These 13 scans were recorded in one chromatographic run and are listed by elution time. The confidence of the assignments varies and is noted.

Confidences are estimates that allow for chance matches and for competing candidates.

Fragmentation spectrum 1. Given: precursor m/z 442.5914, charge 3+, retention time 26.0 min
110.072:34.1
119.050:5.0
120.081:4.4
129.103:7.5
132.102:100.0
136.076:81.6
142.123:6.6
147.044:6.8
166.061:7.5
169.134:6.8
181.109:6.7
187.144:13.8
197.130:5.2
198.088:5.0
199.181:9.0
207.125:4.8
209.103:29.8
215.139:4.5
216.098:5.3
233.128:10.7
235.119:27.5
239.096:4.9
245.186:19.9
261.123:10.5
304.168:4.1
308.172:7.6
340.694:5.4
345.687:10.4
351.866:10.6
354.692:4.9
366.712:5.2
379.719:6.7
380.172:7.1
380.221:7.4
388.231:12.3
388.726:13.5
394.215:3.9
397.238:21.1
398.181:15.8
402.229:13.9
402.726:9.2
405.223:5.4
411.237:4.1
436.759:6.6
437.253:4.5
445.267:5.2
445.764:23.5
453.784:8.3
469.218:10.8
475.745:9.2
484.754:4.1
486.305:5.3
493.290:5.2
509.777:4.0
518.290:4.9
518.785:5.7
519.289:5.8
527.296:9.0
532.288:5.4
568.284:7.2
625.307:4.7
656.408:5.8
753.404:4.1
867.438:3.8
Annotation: y1 +I 132.10, y2 +L 245.19, b2 +YP 261.12, b3 +H 398.18, b4 +A 469.22, b5 +V 568.28, b6 +G 625.31, b7 +K 753.40, b8 +N 867.44, b9++ +T 484.75, b3-H2O 380.17, b9-H2O++ 475.75, b10-H2O++ 532.29, a2 233.13, int(HA-CO) 181.11, int(TL-CO) 187.14, int(TL-H2O) 197.13, int(NT-H2O) 198.09, int(PH-CO) 207.13, int(HA) 209.10, int(TL) 215.14, int(NT) 216.10, int(PH) 235.12, int(HAV) 308.17, int(PHAV) 405.22, H immonium 110.07, Y immonium 136.08
Shortlist:
#1 YPHAVGKNTLLI (99%)
Elemental formula: C62H100N16O16 | Explained intensity: 61% | Backbone bonds with an ion: 10 of 11 | Protein match: Dolichyl-diphosphooligosaccharide--protein glycosyltransferase 48 kDa subunit (DDOST, P39656)

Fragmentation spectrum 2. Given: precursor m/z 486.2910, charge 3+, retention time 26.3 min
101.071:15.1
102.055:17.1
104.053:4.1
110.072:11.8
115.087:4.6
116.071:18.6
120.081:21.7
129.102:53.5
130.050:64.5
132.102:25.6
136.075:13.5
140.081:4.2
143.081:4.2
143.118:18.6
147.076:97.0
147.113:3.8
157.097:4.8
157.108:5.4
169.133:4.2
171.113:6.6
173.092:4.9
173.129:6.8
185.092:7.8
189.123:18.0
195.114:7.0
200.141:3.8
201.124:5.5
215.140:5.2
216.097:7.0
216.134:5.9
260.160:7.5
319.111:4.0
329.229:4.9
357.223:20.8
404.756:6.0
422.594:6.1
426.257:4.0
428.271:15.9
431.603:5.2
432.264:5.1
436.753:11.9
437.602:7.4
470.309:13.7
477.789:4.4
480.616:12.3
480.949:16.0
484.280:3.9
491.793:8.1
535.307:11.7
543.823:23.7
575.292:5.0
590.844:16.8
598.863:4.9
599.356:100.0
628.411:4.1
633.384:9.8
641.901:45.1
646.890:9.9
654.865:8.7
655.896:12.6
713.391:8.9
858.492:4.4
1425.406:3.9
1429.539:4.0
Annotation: y1 +Q 147.08, y2 +I 260.16, b3 +RSI 357.22, b4 +L 470.31, b5 +E 599.36, b6 +N 713.39, b8++ +LR 491.79, b9++ +S 535.31, b11++ +KI 655.90, y1-NH3 130.05, y10-NH3++ 598.86, b10-NH3++ 590.84, b11-H2O++ 646.89, a3 329.23, precursor-NH3+++ 480.62, int(SI-CO) 173.13, int(SI) 201.12, int(SK) 216.13, Q immonium 101.07, E immonium 102.06, precursor-NH3+++ isotope 480.95
Shortlist:
#1 RSILENLRSKIQ (99%)
Elemental formula: C62H113N21O19 | Explained intensity: 51% | Backbone bonds with an ion: 8 of 11 | Protein match: Fibrinogen beta chain (FGB, P02675)

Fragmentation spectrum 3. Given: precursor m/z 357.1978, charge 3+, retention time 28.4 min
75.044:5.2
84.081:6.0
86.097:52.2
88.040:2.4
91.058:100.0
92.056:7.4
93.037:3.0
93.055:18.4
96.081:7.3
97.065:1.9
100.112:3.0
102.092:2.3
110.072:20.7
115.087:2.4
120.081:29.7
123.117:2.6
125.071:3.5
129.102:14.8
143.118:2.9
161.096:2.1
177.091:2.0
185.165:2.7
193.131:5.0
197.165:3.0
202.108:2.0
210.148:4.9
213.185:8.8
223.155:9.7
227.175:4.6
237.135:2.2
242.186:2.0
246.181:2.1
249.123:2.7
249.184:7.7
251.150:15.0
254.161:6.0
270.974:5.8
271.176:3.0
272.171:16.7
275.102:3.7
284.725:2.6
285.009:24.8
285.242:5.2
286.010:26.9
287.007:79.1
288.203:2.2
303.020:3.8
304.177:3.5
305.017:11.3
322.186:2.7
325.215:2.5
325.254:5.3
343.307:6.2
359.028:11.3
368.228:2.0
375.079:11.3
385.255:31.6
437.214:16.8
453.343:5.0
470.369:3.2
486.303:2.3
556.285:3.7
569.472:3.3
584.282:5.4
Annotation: y2 +RL 288.20, y3 +P 385.26, y3++ 193.13, y4 +T 486.30, b2 +HL 251.15, b3 +A 322.19, b4 +D 437.21, b5 +F 584.28, y2-NH3 271.18, y3-NH3 368.23, b3-H2O 304.18, a2 223.16, a5 556.29, L/I immonium 86.10, D immonium 88.04, H immonium 110.07, F immonium 120.08
Shortlist:
#1 HLADFTPRL (99%)
Elemental formula: C49H76N14O13 | Explained intensity: 31% | Backbone bonds with an ion: 6 of 8 | Protein match: DnaJ homolog subfamily C member 13 (DNAJC13, O75165)

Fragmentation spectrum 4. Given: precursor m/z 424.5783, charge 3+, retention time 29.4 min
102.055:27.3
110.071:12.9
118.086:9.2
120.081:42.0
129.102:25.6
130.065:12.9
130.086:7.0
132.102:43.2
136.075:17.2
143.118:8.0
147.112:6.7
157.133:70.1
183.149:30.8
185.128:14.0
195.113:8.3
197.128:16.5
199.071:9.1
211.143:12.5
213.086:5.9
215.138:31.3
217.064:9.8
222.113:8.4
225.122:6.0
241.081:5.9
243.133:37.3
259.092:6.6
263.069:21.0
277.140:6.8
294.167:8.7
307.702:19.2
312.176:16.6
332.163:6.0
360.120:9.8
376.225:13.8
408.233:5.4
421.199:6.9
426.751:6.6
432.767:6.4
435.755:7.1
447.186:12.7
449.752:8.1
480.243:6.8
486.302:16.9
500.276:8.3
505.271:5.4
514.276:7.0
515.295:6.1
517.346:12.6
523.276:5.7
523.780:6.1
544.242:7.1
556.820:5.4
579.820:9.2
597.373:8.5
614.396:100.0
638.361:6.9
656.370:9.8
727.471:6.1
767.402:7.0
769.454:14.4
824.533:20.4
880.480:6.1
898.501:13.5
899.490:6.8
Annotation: y1 +L 132.10, b2 +EE 259.09, b6 769.45, b7 +E 898.50, b7++ 449.75, b8++ +E 514.28, b2-H2O 241.08, b5-H2O++ 312.18, b6-H2O++ 376.23, b7-H2O 880.48, b8-H2O++ 505.27, a1 102.06
Shortlist:
#1 EELRLKEELL (95%)
Elemental formula: C56H98N14O19 | Explained intensity: 18% | Backbone bonds with an ion: 5 of 9 | Protein match: ATP-dependent RNA helicase DDX25 (DDX25, Q9UHL0)

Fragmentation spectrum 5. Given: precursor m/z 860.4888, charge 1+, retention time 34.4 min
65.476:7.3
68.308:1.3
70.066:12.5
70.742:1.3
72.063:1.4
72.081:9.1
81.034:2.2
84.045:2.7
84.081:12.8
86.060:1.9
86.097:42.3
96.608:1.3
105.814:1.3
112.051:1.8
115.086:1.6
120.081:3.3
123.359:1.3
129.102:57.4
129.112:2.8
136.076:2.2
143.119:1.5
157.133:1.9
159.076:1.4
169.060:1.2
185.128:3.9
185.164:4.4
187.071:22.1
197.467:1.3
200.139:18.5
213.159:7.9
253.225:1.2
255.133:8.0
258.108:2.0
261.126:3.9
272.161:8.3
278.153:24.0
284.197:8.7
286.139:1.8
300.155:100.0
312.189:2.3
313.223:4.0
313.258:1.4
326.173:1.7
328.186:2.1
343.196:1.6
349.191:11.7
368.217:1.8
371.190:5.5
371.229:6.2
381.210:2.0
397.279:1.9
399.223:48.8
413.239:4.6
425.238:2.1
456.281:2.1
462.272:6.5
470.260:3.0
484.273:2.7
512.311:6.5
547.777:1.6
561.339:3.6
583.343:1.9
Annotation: y2 +KM 278.15, y3 +A 349.19, y4 +L 462.27, y5 +V 561.34, b2 +DA 187.07, b3 +L 300.16, b4 +V 399.22, b5 +L 512.31, b6 +A 583.34, b4-H2O 381.21, a2 159.08, a3 272.16, a4 371.23, int(AL-CO) 157.13, int(AL) 185.13, int(LV-CO) 185.16, int(AK) 200.14, int(LV) 213.16, int(ALV) 284.20, int(LAK) 313.22, int(ALVL) 397.28, V immonium 72.08, K-NH3 immonium 84.08, L/I immonium 86.10
Shortlist:
#1 DALVLAKM (99%)
Elemental formula: C38H69N9O11S | Explained intensity: 70% | Backbone bonds with an ion: 5 of 7 | Protein match: Glycylpeptide N-tetradecanoyltransferase 1 (NMT1, P30419)

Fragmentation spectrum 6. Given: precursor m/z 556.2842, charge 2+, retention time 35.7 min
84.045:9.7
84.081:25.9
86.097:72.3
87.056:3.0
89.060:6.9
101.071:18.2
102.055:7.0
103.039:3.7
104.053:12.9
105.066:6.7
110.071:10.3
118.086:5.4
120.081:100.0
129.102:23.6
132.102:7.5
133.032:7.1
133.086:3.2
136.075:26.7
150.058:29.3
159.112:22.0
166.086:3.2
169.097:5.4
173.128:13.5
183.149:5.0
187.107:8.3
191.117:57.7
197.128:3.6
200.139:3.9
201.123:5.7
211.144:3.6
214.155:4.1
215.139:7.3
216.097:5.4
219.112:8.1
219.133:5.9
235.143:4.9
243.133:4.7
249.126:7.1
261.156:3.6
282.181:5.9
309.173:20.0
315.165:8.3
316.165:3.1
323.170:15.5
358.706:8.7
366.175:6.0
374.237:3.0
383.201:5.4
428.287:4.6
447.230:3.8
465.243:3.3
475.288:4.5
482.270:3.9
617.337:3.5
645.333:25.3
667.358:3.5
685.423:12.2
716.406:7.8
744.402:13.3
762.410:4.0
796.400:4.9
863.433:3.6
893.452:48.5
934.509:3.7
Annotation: y1 +M 150.06, y2 +V 249.13, y5 +RVY 667.36, y6 +E 796.40, y7 +P 893.45, y7++ 447.23, b2 +AF 219.11, b3 +P 316.17, b7 863.43, a2 191.12, int(PER) 383.20, int(PERV) 482.27, int(PERVY) 645.33, int(PERVYV) 744.40, E-H2O immonium 84.05, E immonium 102.06, M immonium 104.05, F immonium 120.08, Y immonium 136.08
Shortlist:
#1 AFPERVYVM (98%)
Elemental formula: C52H78N12O13S | Explained intensity: 47% | Backbone bonds with an ion: 5 of 8 | Protein match: GRB2-associated and regulator of MAPK protein 1 (GAREM1, Q9H706)

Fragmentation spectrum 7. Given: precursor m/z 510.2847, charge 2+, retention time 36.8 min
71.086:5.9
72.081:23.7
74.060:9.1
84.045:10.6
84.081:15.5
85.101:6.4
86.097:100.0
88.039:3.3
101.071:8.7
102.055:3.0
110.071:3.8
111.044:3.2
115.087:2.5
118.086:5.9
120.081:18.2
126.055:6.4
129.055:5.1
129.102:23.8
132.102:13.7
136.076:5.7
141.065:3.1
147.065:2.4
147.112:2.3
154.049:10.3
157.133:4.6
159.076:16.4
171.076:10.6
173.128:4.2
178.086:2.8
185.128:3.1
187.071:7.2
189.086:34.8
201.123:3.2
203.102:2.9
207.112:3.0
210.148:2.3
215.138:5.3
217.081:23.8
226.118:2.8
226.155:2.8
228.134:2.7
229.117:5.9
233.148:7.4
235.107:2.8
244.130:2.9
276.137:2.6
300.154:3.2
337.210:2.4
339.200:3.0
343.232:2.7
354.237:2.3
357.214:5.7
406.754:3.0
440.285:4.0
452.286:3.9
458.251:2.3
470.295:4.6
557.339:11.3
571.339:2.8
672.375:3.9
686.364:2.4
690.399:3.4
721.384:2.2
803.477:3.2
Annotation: y1 +L 132.10, y2 +T 233.15, y6 690.40, y7 +L 803.48, b2 +SE 217.08, b6 686.36, y2-H2O 215.14, y6-H2O 672.38, y8-NH3++ 458.25, a2 189.09, int(KLT) 343.23, int(LDKL) 470.30, T immonium 74.06, E-H2O immonium 84.05, K-NH3 immonium 84.08, L/I immonium 86.10, D immonium 88.04, E immonium 102.06
Shortlist:
#1 SELDKLTTL (98%)
Elemental formula: C44H78N10O17 | Explained intensity: 49% | Backbone bonds with an ion: 5 of 8 | Protein match: Serine/threonine-protein kinase MRCK alpha (CDC42BPA, Q5VT25)

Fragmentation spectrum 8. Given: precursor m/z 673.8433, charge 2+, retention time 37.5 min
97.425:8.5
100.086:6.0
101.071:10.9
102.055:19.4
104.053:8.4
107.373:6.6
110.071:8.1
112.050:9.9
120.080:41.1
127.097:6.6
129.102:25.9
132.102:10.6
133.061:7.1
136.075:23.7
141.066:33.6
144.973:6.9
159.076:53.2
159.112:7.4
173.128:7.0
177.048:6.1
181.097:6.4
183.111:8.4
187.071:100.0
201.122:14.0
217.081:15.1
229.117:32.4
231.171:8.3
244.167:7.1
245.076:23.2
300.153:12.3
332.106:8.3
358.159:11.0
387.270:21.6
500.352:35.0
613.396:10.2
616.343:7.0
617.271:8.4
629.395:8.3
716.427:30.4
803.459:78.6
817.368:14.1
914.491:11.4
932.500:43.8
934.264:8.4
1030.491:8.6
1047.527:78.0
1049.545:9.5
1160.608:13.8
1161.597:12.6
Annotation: y1 +L 132.10, y2 +V 231.17, y3 +R 387.27, y4 +L 500.35, y5 +E 629.40, y6 +S 716.43, y7 +S 803.46, y8 +E 932.50, y9 +D 1047.53, y10 +I 1160.61, b2 +GE 187.07, b3 +I 300.15, y8-H2O 914.49, y9-NH3 1030.49, a2 159.08, int(ID-CO) 201.12, int(ES) 217.08, int(ID) 229.12, int(DE) 245.08, int(DES) 332.11, int(EID) 358.16, E immonium 102.06
Shortlist:
#1 GEIDESSELRVL (99%)
Elemental formula: C56H95N15O23 | Explained intensity: 67% | Backbone bonds with an ion: 10 of 11 | Protein match: Serine/threonine-protein kinase N2 (PKN2, Q16513)

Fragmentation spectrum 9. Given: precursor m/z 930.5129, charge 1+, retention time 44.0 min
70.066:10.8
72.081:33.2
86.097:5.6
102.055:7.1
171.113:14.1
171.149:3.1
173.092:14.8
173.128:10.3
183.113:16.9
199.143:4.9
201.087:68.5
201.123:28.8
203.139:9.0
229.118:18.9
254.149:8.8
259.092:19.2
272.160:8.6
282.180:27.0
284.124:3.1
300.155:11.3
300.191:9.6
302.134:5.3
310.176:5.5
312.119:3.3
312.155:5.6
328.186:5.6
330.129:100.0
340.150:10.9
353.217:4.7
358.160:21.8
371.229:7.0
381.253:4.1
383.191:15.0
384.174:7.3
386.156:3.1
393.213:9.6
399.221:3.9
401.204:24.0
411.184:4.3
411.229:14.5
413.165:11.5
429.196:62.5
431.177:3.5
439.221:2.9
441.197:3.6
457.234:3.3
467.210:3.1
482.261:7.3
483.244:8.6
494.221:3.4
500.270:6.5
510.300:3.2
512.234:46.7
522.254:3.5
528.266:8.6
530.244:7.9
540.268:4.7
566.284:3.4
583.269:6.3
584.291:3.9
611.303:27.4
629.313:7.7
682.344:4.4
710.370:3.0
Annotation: y2 +AL 203.14, b2 +AE 201.09, b3 +E 330.13, b4 +V 429.20, b5 +V 528.27, b6 +T 629.31, b4-H2O 411.18, b6-H2O 611.30, b7-H2O 710.37, a2 173.09, a3 302.13, a4 401.20, a5 500.27, int(VA) 171.11, int(VV-CO) 171.15, int(VT-CO) 173.13, int(VT-H2O) 183.11, int(VV) 199.14, int(VT) 201.12, int(EV) 229.12, int(TVA-H2O) 254.15, int(EE) 259.09, int(TVA) 272.16, int(VVT-H2O) 282.18, int(VVT) 300.19, int(EVV-H2O) 310.18, int(EVV) 328.19, int(EEV-H2O) 340.15, int(EEV) 358.16, int(VTVA) 371.23, V immonium 72.08, L/I immonium 86.10, E immonium 102.06
Shortlist:
#1 AEEVVTVAL (99%)
Elemental formula: C41H71N9O15 | Explained intensity: 73% | Backbone bonds with an ion: 6 of 8 | Protein match: UBX domain-containing protein 8 (UBXN8, O00124)

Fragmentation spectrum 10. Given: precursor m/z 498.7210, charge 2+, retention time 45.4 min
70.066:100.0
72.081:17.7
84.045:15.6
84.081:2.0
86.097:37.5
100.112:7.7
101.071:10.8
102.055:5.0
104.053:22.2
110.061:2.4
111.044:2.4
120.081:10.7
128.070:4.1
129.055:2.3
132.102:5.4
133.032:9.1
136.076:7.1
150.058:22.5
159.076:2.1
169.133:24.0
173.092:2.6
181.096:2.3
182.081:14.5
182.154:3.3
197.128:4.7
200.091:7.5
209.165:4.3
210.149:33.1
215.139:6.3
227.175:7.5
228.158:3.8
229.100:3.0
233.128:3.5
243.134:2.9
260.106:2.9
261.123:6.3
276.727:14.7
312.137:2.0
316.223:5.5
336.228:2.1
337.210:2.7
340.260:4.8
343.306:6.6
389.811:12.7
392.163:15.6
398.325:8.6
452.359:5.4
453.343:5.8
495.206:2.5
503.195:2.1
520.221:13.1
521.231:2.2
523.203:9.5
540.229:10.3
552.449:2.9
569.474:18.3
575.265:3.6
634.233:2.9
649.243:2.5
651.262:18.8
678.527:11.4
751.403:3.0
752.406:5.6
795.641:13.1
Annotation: y1 +M 150.06, b2 +MP 229.10, b3 +Y 392.16, b4 +M 523.20, b5 +Q 651.26, b5-NH3 634.23, a4 495.21, int(PYMQ) 520.22, P immonium 70.07, V immonium 72.08, Q-NH3 immonium 84.05, Q immonium 101.07, M immonium 104.05, Y immonium 136.08
Shortlist:
#1 MPYMQPVM (95%)
Elemental formula: C44H69N9O11S3 | Explained intensity: 42% | Backbone bonds with an ion: 5 of 7

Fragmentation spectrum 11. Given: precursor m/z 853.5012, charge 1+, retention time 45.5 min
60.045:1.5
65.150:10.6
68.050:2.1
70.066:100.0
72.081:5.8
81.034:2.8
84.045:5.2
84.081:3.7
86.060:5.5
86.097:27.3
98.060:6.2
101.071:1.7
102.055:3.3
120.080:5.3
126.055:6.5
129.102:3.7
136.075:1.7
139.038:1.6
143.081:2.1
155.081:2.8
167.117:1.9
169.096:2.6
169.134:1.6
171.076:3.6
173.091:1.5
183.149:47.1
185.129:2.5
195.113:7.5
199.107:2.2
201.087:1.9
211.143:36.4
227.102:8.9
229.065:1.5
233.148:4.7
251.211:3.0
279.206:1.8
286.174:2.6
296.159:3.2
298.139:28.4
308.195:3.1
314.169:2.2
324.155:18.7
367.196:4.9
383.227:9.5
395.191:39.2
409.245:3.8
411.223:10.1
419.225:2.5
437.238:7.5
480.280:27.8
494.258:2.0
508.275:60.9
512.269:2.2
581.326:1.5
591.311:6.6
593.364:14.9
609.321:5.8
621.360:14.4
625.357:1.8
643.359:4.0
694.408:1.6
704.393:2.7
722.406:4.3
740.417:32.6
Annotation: y2 +TI 233.15, y6 643.36, y7 +P 740.42, b2 +LP 211.14, b3 +P 308.20, b4 +E 437.24, b5 +A 508.28, b6 +I 621.36, b7 +T 722.41, y6-H2O 625.36, b4-H2O 419.23, b7-H2O 704.39, a2 183.15, a4 409.25, a5 480.28, a6 593.36, a7 694.41, int(PP-CO) 167.12, int(EA-CO) 173.09, int(AI) 185.13, int(PP) 195.11, int(PE-CO) 199.11, int(EA) 201.09, int(PE) 227.10, int(AIT) 286.17, int(EAI-H2O) 296.16, int(PEA) 298.14, int(EAI) 314.17, int(PPE) 324.16, int(PPEA) 395.19, int(PEAI) 411.22, int(PEAIT) 512.27, int(PPEAIT) 609.32, P immonium 70.07, E-H2O immonium 84.05, L/I immonium 86.10, E immonium 102.06
Shortlist:
#1 LPPEAITI (99%)
Elemental formula: C40H68N8O12 | Explained intensity: 84% | Backbone bonds with an ion: 7 of 7 | Protein match: Meiotic recombination protein REC8 homolog (REC8, O95072)

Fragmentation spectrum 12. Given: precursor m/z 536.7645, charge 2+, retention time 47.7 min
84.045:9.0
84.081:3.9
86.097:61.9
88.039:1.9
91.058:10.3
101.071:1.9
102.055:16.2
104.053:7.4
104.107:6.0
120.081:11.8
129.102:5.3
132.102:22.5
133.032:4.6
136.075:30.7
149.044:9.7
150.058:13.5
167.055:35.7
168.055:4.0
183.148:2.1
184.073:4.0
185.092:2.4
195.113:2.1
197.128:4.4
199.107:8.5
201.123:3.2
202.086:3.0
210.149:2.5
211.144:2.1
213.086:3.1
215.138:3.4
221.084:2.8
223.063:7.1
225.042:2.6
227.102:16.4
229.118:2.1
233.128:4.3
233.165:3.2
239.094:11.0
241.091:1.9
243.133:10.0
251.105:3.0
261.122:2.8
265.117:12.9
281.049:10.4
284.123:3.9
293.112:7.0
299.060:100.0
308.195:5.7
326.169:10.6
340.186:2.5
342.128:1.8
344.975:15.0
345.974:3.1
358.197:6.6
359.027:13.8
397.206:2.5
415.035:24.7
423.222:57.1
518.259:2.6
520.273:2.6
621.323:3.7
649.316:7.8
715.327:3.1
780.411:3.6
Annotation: y1 +L 132.10, y3 +PE 358.20, y7 780.41, b2 +YE 293.11, b6 715.33, y2-H2O 243.13, y3-H2O 340.19, a2 265.12, int(PPL) 308.20, int(PLD) 326.17, int(DPE) 342.13, int(PPLD) 423.22, int(PPLDP) 520.27, int(PPLDPE) 649.32, E-H2O immonium 84.05, L/I immonium 86.10, D immonium 88.04, E immonium 102.06, Y immonium 136.08
Shortlist:
#1 YEPPLDPEL (85%)
Elemental formula: C50H73N9O17 | Explained intensity: 41% | Backbone bonds with an ion: 3 of 8 | Protein match: PHD finger protein 10 (PHF10, Q8WUB8)

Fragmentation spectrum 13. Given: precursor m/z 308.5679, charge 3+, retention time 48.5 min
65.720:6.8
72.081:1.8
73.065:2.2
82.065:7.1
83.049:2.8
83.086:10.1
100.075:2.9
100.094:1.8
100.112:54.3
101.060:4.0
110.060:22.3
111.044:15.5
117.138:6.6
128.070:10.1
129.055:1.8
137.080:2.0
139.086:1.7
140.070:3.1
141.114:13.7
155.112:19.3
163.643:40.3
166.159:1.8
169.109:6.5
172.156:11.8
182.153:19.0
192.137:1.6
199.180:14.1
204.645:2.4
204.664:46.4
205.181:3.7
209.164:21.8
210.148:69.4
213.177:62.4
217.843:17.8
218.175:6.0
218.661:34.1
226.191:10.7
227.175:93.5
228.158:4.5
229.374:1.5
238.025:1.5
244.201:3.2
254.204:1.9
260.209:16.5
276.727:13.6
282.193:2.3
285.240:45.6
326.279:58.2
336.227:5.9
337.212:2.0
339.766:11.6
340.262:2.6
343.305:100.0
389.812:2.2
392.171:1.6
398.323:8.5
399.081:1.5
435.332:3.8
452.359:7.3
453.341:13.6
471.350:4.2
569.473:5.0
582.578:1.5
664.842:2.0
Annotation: y4 471.35, b2 +LL 227.18, b3 +L 340.26, b4 +L 453.34, b2-H2O 209.16, b4-H2O 435.33, a2 199.18
Shortlist:
#1 LLLLLLLL (20%)
#2 IILLLLLI (5%)
#3 ILLLLLII (5%)
Leucine and isoleucine cannot be told apart here.

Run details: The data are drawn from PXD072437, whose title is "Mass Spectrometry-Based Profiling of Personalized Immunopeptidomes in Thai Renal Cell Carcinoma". The sample originates from Homo sapiens. Experimental condition: material: kidney tumour tissue; clinical group: renal cell carcinoma; extract: HLA class I immunopeptides (W6/32 immunoprecipitation); fraction: 4. A protease was not used on the sample before the peptides were measured. The experiment used Q Exactive HF as its mass spectrometer.